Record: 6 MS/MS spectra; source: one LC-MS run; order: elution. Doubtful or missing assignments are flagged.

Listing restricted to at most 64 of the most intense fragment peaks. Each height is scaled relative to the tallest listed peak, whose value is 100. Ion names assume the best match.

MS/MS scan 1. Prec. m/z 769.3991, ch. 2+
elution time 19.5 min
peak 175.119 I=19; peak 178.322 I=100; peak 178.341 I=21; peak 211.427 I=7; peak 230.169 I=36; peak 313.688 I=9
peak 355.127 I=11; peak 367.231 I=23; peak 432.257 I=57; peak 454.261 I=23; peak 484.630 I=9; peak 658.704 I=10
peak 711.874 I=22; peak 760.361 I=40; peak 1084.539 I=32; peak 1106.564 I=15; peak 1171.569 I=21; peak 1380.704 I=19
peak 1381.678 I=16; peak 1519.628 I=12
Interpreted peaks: 175.12 [y1+ +R], 432.26 [y4+ +GSL], 1084.54 [y10+], 1171.57 [y11+ +S], 367.23 [b1+ +[+229.1629]-H], 454.26 [b2+ +S], 230.17 [tag ion]
Assignment: [+229.1629]-HSPQQPSN[+0.9840]GSLR - 80%

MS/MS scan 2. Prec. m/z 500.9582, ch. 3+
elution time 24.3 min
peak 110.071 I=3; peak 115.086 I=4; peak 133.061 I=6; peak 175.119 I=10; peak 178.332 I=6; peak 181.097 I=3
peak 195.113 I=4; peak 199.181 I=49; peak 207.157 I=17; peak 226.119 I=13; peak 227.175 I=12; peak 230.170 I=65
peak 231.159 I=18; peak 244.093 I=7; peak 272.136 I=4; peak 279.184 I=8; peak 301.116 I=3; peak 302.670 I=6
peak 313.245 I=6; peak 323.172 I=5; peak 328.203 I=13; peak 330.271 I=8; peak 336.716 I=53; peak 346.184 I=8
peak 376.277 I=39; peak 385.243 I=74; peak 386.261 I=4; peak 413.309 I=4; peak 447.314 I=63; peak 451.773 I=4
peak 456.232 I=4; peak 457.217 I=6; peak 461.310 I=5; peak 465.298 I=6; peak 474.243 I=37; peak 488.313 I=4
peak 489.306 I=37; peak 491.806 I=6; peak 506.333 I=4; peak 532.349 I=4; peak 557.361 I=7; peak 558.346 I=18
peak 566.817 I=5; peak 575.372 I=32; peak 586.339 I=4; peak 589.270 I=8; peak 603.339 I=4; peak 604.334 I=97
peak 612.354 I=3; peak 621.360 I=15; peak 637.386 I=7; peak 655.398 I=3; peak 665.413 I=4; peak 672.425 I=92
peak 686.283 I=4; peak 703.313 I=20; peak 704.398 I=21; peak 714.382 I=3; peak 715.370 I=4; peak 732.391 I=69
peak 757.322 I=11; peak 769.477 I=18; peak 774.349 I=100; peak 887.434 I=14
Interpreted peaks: 376.28 [y1+ +K[+229.1629]], 447.31 [y2+ +A], 575.37 [y3+ +Q], 672.43 [y4+ +P], 336.72 [y4++], 769.48 [y5+ +P], 385.24 [y5++], 489.31 [b2+ +K[+229.1629]M], 604.33 [b3+ +D], 302.67 [b3++], 732.39 [b4+ +Q], 557.36 [y3-H2O+], 558.35 [y3-NH3+], 655.40 [y4-NH3+], 328.20 [y4-NH3++], 714.38 [b4-H2O+], 715.37 [b4-NH3+], 330.27 [a1+], 461.31 [a2+], 704.40 [a4+], 195.11 [int. PP], 226.12 [int. QP], 244.09 [int. DQ], 323.17 [int. QPP], 230.17 [tag ion]
Assignment: K[+229.1629]MDQPPQAK[+229.1629] - 80% or [+229.1629]-KMDQPPQAK[+229.1629] - 15%
The fragments leave the site open.
Species: Homo sapiens

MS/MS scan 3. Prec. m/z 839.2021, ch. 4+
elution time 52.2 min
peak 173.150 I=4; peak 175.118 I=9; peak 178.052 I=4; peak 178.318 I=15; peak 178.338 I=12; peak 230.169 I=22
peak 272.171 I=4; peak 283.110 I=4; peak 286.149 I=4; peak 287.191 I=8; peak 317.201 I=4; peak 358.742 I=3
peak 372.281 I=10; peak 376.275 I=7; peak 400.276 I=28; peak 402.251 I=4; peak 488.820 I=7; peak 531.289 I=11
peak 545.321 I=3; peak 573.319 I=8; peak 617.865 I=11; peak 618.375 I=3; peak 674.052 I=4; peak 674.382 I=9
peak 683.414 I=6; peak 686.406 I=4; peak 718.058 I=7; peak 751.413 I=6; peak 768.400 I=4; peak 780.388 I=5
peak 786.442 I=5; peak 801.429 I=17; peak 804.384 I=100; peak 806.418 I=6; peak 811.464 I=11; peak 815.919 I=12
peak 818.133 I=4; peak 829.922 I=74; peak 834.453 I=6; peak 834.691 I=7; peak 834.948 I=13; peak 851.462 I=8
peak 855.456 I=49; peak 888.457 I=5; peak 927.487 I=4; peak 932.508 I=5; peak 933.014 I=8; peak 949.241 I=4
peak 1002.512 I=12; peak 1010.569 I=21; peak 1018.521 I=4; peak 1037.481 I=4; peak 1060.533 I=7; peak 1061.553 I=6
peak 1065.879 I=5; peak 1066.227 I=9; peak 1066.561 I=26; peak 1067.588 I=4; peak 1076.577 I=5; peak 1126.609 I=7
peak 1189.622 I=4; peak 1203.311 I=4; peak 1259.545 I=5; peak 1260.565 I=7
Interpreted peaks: 376.28 [y1+ +K[+229.1629]], 488.82 [y4++ +GWK[+229.1629]], 617.87 [y6++ +EE], 1010.57 [y11++], 674.05 [y11+++], 1126.61 [y13++ +TM], 751.41 [y13+++], 851.46 [y16+++ +SNV], 927.49 [y18+++ +LD], 317.20 [b1+ +[+229.1629]-S], 573.32 [b3+ +QQ], 686.41 [b4+ +L], 801.43 [b5+ +D], 888.46 [b6+ +S], 1002.51 [b7+ +N], 1067.59 [y12-NH3++], 545.32 [a3+], 834.45 [precursor-H2O++++], 834.69 [precursor-NH3++++], 230.17 [tag ion], 674.38 [y11+++ M+1], 834.95 [precursor-NH3++++ M+1]
Assignment: [+229.1629]-SQQLDSNVTMPK[+229.1629]SEDEEGWK[+229.1629]K[+229.1629] with an M+1 precursor - 99%
Theoretical neutral mass: 3351.7792 Da
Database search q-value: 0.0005
Species: Homo sapiens

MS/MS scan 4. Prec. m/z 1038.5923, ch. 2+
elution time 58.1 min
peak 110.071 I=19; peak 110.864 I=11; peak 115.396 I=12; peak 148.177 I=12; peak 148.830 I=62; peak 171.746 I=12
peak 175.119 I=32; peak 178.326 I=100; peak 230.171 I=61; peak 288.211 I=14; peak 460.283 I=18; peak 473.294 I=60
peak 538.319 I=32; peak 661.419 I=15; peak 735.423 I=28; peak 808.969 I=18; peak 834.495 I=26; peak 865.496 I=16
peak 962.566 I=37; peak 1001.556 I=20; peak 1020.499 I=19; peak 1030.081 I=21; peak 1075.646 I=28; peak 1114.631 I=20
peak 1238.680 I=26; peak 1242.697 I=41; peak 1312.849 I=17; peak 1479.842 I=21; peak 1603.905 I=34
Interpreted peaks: 175.12 [y1+ +R], 460.28 [y4+ +LTA], 1001.56 [y8+], 1114.63 [y9+ +L], 1242.70 [y10+ +Q], 1603.91 [y13+ +VYV], 473.29 [b2+ +K[+229.1629]D], 735.42 [b4+ +VY], 834.50 [b5+ +V], 962.57 [b6+ +Q], 1075.65 [b7+ +L], 538.32 [b7++], 1238.68 [b8+ +Y], 1479.84 [b10+ +LQ], 808.97 [b11++ +H], 865.50 [b12++ +L], 1030.08 [precursor-NH3++], 110.07 [H immonium], 230.17 [tag ion]
Assignment: K[+229.1629]DVYVQLYLQHLTAR - 65% or [+229.1629]-KDVYVQLYLQHLTAR - 30%
The fragments leave the site open.
Species: Homo sapiens

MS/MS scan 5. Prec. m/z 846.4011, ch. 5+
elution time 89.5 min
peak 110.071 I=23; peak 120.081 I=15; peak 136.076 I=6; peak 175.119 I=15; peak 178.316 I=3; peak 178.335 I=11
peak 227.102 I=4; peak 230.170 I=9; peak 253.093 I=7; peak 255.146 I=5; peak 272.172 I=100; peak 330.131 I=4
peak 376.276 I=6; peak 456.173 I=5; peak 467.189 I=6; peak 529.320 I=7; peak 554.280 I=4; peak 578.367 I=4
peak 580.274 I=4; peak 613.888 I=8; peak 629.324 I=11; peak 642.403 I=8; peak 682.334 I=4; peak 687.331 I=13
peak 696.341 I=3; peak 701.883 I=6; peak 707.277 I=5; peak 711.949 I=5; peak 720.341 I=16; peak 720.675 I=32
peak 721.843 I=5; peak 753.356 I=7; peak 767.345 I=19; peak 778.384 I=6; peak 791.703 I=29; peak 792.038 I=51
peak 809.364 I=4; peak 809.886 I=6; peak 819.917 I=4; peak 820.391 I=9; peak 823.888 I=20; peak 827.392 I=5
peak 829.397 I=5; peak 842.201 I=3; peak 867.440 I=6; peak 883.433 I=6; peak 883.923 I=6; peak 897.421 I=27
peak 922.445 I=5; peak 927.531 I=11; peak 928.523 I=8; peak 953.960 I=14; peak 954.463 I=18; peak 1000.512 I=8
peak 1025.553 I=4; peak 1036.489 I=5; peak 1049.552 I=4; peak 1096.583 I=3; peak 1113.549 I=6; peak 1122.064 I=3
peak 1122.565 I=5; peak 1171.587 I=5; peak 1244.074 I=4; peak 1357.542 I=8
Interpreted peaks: 175.12 [y1+ +R], 272.17 [y2+ +P], 809.36 [y6+], 922.45 [y7+ +L], 1036.49 [y8+ +N], 687.33 [b9++], 767.35 [b10++ +C[+57.0215]], 823.89 [b11++ +L], 897.42 [b12++ +F], 953.96 [b13++ +L], 720.34 [b15+++ +HD], 753.36 [b16+++ +V], 791.70 [b17+++ +D], 829.40 [b18+++ +L], 255.15 [y2-NH3+], 227.10 [int. PE], 253.09 [int. HD], 330.13 [int. DVD], 456.17 [int. PEND], 467.19 [int. HDVD], 707.28 [int. PENDHN], 110.07 [H immonium], 120.08 [F immonium], 136.08 [Y immonium], 230.17 [tag ion], 720.68 [b15+++ M+1], 792.04 [b17+++ M+1], 954.46 [b13++ M+1]
Assignment: [+229.1629]-EALRDEEWDC[+57.0215]LFLHDVDLLPENDHNLYVC[+57.0215]DPR with an M+1 precursor - 90%
Theoretical neutral mass: 4225.9676 Da
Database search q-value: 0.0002
Species: Homo sapiens

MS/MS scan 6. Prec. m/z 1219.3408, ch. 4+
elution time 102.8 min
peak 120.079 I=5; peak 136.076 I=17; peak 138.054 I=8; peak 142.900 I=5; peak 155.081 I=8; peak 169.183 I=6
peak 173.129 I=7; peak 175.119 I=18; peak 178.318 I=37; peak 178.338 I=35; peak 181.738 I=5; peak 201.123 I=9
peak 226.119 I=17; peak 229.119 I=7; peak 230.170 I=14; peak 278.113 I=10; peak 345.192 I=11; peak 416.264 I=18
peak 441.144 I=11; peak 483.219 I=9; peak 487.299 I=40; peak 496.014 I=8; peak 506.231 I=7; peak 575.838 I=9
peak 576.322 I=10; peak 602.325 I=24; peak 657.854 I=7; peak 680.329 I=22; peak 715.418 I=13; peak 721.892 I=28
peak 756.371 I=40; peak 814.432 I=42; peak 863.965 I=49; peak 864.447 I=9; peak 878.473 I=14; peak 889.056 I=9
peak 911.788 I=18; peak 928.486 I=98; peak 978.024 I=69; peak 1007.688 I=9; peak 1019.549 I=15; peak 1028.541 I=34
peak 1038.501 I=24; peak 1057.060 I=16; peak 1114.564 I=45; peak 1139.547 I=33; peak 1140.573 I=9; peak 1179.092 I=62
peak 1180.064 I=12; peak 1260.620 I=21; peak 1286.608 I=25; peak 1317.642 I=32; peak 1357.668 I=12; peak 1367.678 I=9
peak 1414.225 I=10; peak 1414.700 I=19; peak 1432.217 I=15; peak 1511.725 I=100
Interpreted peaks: 175.12 [y1+ +R], 416.26 [y4+ +GLA], 487.30 [y5+ +A], 602.33 [y6+ +D], 715.42 [y7+ +L], 878.47 [y8+ +Y], 1038.50 [y9+ +C[+57.0215]], 1139.55 [y10+ +T], 1286.61 [y11+ +F], 1357.67 [y12+ +A], 1414.70 [y13+ +G], 1511.73 [y14+ +P], 756.37 [y14++], 680.33 [b4+], 575.84 [b6++ +K[+229.1629]I], 721.89 [b8++ +YE], 814.43 [b10++ +GQ], 863.97 [b11++ +V], 928.49 [b12++ +E], 978.02 [b13++ +V], 1028.54 [b14++ +T], 1057.06 [b15++ +G], 1114.56 [b16++ +D], 1179.09 [b17++ +E], 1260.62 [b18++ +Y], 1317.64 [b19++ +N], 1019.55 [b14-H2O++], 155.08 [int. PG], 173.13 [int. VT-CO], 201.12 [int. VT], 226.12 [int. QP], 229.12 [int. VE], 278.11 [int. YN], 120.08 [F immonium], 136.08 [Y immonium], 230.17 [tag ion]
Assignment: [+229.1629]-FGMDK[+229.1629]IYEGQVEVTGDEYNVESIDGQPGAFTC[+57.0215]YLDAGLAR with an M+1 precursor - 98%
Theoretical neutral mass: 4872.3304 Da
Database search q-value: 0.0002
Species: Homo sapiens

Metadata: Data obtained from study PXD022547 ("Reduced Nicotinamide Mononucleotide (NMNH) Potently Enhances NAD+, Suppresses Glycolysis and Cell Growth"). The biological source of the sample is Homo sapiens. Sample details: material: cultured cells. Digestion: trypsin. Note that the data were acquired on Orbitrap Fusion Lumos with HCD fragmentation.